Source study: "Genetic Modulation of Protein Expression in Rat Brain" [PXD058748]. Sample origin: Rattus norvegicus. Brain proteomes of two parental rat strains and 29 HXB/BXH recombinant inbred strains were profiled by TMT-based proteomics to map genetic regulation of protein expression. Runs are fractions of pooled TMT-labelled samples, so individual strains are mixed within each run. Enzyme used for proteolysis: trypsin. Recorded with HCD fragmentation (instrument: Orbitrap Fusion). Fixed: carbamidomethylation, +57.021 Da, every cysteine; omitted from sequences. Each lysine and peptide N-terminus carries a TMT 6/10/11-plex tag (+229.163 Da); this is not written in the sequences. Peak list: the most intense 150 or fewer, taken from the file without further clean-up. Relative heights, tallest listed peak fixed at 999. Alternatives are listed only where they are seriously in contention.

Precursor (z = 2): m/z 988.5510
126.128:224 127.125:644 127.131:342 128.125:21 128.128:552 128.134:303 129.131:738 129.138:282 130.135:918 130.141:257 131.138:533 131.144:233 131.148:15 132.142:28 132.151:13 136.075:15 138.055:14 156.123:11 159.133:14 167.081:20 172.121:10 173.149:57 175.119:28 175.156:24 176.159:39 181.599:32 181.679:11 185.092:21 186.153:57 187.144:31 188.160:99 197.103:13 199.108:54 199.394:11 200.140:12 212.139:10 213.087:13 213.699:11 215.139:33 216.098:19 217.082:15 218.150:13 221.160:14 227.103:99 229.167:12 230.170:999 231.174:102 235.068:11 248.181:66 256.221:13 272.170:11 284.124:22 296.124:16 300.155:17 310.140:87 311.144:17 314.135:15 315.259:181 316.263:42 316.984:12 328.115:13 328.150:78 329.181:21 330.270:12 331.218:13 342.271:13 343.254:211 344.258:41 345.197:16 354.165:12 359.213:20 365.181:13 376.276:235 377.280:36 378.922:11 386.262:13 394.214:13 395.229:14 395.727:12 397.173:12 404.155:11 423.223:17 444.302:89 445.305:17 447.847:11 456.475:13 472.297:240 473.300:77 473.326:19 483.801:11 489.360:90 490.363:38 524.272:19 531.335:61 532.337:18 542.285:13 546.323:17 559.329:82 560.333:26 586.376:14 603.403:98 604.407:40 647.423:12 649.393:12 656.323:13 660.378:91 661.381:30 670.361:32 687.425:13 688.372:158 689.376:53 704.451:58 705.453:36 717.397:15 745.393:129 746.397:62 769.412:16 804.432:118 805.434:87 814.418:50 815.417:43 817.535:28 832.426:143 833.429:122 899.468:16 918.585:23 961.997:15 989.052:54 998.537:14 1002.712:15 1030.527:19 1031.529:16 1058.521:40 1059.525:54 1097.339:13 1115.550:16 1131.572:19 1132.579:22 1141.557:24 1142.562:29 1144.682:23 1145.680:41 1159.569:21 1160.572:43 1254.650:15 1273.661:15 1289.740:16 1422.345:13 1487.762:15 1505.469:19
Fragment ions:
376.28,y(1)
489.36,y(2)
603.40,y(3)
704.45,y(4)
817.54,y(5)
918.59,y(6)
1144.68,y(8)
343.25,b(1)
472.30,b(2)
559.33,b(3)
688.37,b(4)
745.39,b(5)
832.43,b(6)
1058.52,b(8)
1159.57,b(9)
586.38,y(3)-NH3
687.43,y(4)-NH3
670.36,b(4)-H2O
814.42,b(6)-H2O
1141.56,b(9)-H2O
1254.65,b(10)-H2O
315.26,a(1)
444.30,a(2)
531.34,a(3)
660.38,a(4)
717.40,a(5)
804.43,a(6)
1030.53,a(8)
1131.57,a(9)
167.08,int. SP-H2O
185.09,int. SP
187.14,int. TL-CO
199.11,int. PE-CO
215.14,int. TL
216.10,int. TN
217.08,int. ES
227.10,int. PE
296.12,int. SPE-H2O
310.14,int. PET-H2O
314.14,int. SPE
328.15,int. PET
329.18,int. LTN
542.29,int. PETLT
656.32,int. PETLTN
230.17,intact tag
126.13,reporter
127.13,reporter
127.13,reporter
128.13,reporter
128.13,reporter
128.13,reporter
129.13,reporter
129.14,reporter
130.14,reporter
130.14,reporter
131.14,reporter
131.14,reporter
131.15,reporter
132.14,reporter isotope
231.17,intact tag isotope
311.14,int. PET-H2O isotope
316.26,a(1) isotope
344.26,b(1) isotope
377.28,y(1) isotope
445.31,a(2) isotope
473.30,b(2) isotope
490.36,y(2) isotope
532.34,a(3) isotope
560.33,b(3) isotope
604.41,y(3) isotope
661.38,a(4) isotope
689.38,b(4) isotope
705.45,y(4) isotope
746.40,b(5) isotope
805.43,a(6) isotope
815.42,b(6)-H2O isotope
833.43,b(6) isotope
1031.53,a(8) isotope
1132.58,a(9) isotope
1142.56,b(9)-H2O isotope
Candidate: LESEGSPETLTNLK
Probability correct: 99%
Other possibilities: nothing close
Chemical formula: C80[13C]8H148N18[15N]2O30 | Theoretical neutral mass: 1975.0879 Da | Mass error: -0.2 ppm | Backbone bonds with an ion: 12 of 13 | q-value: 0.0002